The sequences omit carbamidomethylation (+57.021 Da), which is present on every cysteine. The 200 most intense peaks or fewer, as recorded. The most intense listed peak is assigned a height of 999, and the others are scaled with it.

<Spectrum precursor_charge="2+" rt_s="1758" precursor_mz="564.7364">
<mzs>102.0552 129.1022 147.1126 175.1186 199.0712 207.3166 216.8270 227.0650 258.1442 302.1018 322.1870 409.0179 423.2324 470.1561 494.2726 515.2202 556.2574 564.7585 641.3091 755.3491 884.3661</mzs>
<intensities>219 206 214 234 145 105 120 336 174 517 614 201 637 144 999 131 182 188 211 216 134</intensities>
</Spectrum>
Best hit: EDENM[Oxidation]ATFR (very high, 99%)
Modified residues: oxidation on M5
Chemical formula: C45H69N13O19S
Monoisotopic mass: 1127.4553 Da
Precursor mass error: +2.6 ppm
Share of listed intensity explained: 61%
Cleavages seen: 6 of 8
Neutral mass: 1127.458 Da
Fragment matches:
175.12 y1+
322.19 y2+
423.23 y3+
494.27 y4+
641.31 y5+
755.35 y6+
227.07 b2-H2O+
470.16 b4-H2O+
102.06 a1+

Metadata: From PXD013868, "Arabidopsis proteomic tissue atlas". The biological material was derived from Arabidopsis thaliana. Digestion was done with trypsin. Instrument and fragmentation method: Q Exactive HF, HCD.